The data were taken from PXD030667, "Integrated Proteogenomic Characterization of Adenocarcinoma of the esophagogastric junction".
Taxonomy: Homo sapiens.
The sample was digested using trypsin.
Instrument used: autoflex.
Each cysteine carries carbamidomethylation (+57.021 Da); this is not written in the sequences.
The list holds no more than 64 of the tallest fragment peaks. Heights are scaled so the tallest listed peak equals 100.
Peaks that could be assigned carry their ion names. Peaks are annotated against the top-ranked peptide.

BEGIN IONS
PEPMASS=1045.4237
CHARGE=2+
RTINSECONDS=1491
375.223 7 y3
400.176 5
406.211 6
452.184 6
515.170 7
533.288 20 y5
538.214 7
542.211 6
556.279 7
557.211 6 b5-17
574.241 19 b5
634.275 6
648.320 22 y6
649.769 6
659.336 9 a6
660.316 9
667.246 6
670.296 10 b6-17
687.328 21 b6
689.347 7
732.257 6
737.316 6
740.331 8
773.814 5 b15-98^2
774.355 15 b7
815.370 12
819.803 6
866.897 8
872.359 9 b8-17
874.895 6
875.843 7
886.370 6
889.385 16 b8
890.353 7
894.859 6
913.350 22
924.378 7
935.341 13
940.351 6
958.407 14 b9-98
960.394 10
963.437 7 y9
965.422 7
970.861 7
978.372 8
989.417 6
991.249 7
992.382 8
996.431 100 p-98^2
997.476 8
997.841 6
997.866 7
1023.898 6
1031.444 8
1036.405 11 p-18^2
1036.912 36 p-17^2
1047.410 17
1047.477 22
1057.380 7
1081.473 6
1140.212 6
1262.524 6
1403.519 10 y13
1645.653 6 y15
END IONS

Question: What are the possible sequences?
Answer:
* KDSNELSDS[Phospho]AGEEDSADLK | 99%

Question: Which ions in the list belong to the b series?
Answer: b5, b6, b7 and b8.

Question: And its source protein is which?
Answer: ATPase MORC2 (MORC2, Q9Y6X9), residues 771 to 789.

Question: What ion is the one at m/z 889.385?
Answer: The peak at m/z 889.385 is assigned to b8, which represents the first 8 residues (KDSNELSD), charge 1+.